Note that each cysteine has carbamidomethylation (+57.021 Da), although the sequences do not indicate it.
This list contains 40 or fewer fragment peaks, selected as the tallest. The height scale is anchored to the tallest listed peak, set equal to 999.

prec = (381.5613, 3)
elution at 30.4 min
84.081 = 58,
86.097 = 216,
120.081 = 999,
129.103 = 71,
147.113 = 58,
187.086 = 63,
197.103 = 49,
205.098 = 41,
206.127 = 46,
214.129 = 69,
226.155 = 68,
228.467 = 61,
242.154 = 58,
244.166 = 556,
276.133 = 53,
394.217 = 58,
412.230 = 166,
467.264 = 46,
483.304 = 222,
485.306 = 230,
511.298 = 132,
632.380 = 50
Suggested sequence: GRPTVFGALPK [0.99]
Elemental formula: C53H87N15O13; Calculated mass: 1141.6608 Da; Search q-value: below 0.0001; Protein match: Pseudouridine synthase (CCNA_00230, A0A0H3C6A3); Taxon: Caulobacter vibrioides; Measured neutral mass: 1141.662 Da; Order taken from the database: G1-R2, P3-T4, G7-L9
Matched peaks:
| m/z | ion |
|---|---|
| 120.08 | imm. F |
| 244.17 | y2 |
| 485.31 | y5 |
| 483.30 | a5 |
| 86.10 | imm. L/I |
| 412.23 | b4 |
| 511.30 | b5 |
| 129.10 | y1-H2O |
| 214.13 | b2 |
| 226.16 | y2-H2O |
| 394.22 | b4-H2O |
| 147.11 | y1 |
| 84.08 | imm. K-NH3 |
| 276.13 | int. FGA |
| 632.38 | y6 |
| 197.10 | b2-NH3 |
| 205.10 | int. FG |

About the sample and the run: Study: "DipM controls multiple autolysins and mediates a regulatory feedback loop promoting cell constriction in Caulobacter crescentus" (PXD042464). The biological material was derived from Caulobacter vibrioides. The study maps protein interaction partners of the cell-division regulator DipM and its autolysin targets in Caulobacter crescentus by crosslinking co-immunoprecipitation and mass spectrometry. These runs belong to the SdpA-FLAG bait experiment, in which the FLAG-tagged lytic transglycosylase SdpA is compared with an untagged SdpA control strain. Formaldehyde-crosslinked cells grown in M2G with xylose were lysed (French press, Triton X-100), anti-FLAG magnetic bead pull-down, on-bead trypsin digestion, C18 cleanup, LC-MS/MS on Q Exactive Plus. The sample: strain: NA1000 derivative; material: cells; extract: anti-FLAG co-immunoprecipitation after formaldehyde crosslinking. Proteins were proteolysed with trypsin. Fragmentation by HCD; spectra measured on Q Exactive Plus.